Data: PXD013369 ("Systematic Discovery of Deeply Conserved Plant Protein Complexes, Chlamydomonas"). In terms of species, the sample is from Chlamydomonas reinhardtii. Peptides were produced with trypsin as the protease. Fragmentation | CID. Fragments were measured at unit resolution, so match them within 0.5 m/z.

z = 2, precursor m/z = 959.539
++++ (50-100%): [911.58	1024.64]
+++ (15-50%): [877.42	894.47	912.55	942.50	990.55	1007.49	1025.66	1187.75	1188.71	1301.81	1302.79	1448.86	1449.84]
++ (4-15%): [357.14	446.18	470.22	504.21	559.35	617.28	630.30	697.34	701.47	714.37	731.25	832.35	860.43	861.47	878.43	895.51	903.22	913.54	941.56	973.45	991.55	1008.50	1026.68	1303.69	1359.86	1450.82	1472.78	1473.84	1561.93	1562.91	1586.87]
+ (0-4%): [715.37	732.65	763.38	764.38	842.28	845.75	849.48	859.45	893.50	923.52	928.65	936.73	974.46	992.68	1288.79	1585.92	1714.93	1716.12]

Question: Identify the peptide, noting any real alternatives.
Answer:
1. INELFNYLPLAAIIEGK | 99%

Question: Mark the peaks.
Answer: {"911.58": "y_9", "1024.64": "y_10", "912.55": "y_9 isotope", "1301.81": "y_12", "1025.66": "y_10 isotope", "1448.86": "y_13", "1302.79": "y_12 isotope", "990.55": "b_8-NH3", "1187.75": "y_11", "877.42": "b_7-NH3", "1449.84": "y_13 isotope", "894.47": "b_7", "1188.71": "y_11 isotope", "1007.49": "b_8", "991.55": "b_8-NH3 isotope", "714.37": "b_6-NH3", "895.51": "b_7 isotope", "1008.50": "b_8 isotope", "878.43": "b_7-NH3 isotope", "630.30": "y_6", "701.47": "y_7", "446.18": "y_4", "731.25": "b_6", "1472.78": "b_13", "357.14": "b_3", "559.35": "y_5", "903.22": "y_16++", "470.22": "b_4", "1561.93": "y_14", "1359.86": "b_12", "617.28": "b_5", "1473.84": "b_13 isotope", "893.50": "y_9-H2O", "715.37": "b_6-NH3 isotope", "1716.12": "b_15 isotope", "1288.79": "b_11", "1585.92": "b_14", "1714.93": "b_15"}

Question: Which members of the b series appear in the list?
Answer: b3, b4, b5, b6, b7, b8, b11, b12, b13, b14 and b15.

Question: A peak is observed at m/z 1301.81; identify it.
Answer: m/z: 1301.81 | Ion: y_12 | Description: the last 12 residues (NYLPLAAIIEGK), charge 1+

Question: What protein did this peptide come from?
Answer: Serine/threonine-protein phosphatase (CHLRE_01g050850v5, A0A2K3E839), residues 685 to 701.